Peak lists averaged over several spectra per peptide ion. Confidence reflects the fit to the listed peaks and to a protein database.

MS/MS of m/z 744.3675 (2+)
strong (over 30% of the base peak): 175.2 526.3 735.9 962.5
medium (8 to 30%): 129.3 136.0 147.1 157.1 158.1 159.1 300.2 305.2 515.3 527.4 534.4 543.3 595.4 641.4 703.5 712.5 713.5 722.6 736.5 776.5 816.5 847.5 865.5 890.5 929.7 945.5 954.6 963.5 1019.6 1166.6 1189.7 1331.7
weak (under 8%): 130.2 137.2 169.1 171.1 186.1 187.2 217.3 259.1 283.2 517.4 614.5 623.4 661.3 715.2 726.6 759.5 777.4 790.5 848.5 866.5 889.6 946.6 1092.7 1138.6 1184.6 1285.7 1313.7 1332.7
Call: RFTELEAN(deam)GFFR, firm
Elemental formula: C68H98N18O20 | Matched intensity: 63%
Peak annotations: 526.3 is y(4), 962.5 is b(8), 735.9 is prec-H2O 2+, 175.2 is y(1), 963.5 is b(8) 13C, 527.4 is y(4) 13C, 712.5 is y(6), 776.5 is b(6), 945.5 is b(8)-NH3, 129.3 is a(1), 1019.6 is b(9), 534.4 is b(4), 641.4 is y(5), 954.6 is y(8), 305.2 is y(2)-NH3, 847.5 is b(7), 1166.6 is b(10), 1331.7 is y(11), 713.5 is y(6) 13C, 158.1 is y(1)-NH3, 157.1 is y(1)-H2O, 777.4 is b(6) 13C, 623.4 is y(5)-H2O, 1184.6 is y(10), 759.5 is b(6)-NH3, 1332.7 is y(11) 13C, 1285.7 is a(11), 517.4 is b(4)-NH3, 1138.6 is a(10), 946.6 is b(8)-NH3 13C, 848.5 is b(7) 13C

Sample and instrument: Sample origin: Zea mays. The spectra were recorded with HCD fragmentation. Fragment masses are of low resolution, good to about 0.5 m/z.